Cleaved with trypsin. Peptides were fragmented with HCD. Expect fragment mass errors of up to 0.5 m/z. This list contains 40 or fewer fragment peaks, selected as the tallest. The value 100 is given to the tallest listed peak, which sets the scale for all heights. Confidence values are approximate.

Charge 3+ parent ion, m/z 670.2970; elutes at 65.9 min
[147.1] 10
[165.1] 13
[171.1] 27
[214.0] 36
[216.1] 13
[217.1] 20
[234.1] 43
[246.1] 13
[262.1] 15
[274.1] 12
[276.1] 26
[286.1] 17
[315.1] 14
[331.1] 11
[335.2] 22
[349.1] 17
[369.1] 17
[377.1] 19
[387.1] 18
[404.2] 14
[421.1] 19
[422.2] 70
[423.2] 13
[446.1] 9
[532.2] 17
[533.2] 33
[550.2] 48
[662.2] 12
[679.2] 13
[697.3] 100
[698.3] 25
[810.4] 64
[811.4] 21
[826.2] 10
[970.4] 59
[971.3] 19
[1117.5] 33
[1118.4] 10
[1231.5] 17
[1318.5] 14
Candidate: (+43.01)-AVTDC(+57.02)TSNFC(+57.02)LFQSTSK, probability 0.70
Measured neutral mass: 2007.869 Da
Peak labels: {"147.1": "y1", "214.0": "b2", "216.1": "y2-H2O", "217.1": "y2-NH3", "234.1": "y2", "276.1": "y5^2", "315.1": "b3", "335.2": "y3", "349.1": "y6^2", "404.2": "y4-H2O", "422.2": "y4", "423.2": "y4 isotope", "532.2": "y5-H2O", "533.2": "y5-NH3", "550.2": "y5", "679.2": "y6-H2O", "697.3": "y6", "698.3": "y6 isotope", "810.4": "y7", "811.4": "y7 isotope", "970.4": "y8", "971.3": "y8 isotope", "1117.5": "y9", "1118.4": "y9 isotope", "1231.5": "y10", "1318.5": "y11"}